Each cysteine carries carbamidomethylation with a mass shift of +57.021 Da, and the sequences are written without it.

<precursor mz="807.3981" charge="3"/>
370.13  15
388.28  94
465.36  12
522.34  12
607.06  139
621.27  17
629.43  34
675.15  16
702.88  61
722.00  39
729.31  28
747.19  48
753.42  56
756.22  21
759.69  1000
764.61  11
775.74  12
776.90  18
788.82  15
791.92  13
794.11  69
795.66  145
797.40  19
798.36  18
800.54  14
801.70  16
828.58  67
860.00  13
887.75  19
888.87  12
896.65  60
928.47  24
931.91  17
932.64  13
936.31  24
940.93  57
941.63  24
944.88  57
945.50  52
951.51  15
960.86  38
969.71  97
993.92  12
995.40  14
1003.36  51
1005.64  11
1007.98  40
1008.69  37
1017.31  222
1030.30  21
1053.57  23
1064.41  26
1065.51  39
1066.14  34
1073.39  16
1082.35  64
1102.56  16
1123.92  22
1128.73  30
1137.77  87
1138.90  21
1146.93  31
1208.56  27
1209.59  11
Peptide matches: {"GSP[+15.9949]GPAGPKGSP[+15.9949]GEAGRP[+15.9949]GEAGLP[+15.9949]GAK": "fair, 65%", "GSP[+15.9949]GPAGP[+15.9949]KGSPGEAGRP[+15.9949]GEAGLP[+15.9949]GAK": "speculative, 25%", "GSPGP[+15.9949]AGPKGSP[+15.9949]GEAGRP[+15.9949]GEAGLP[+15.9949]GAK": "speculative, 5%"}
Localization is not certain.
Taxon: Homo sapiens
Observed mass: 2419.172 Da
Fragment assignments (best match): 759.69 [y25(3+)], 1017.31 [b23(2+)], 607.06 [y13(2+)], 969.71 [y21(2+)], 388.28 [y4], 1137.77 [b26(2+)], 828.58 [y18(2+)], 896.65 [b20(2+)], 940.93 [y20(2+)], 629.43 [y7], 1208.56 [b14], 928.47 [y10], 1053.57 [y23(2+)], 1209.59 [b14+i]

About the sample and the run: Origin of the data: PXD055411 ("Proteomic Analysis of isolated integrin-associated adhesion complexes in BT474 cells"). Sample species: Homo sapiens. The sample: strain: BT474; material: isolated integrin-associated adhesion complexes. The instrument was LTQ FT. The fragment scans are low resolution (about ±0.5 m/z).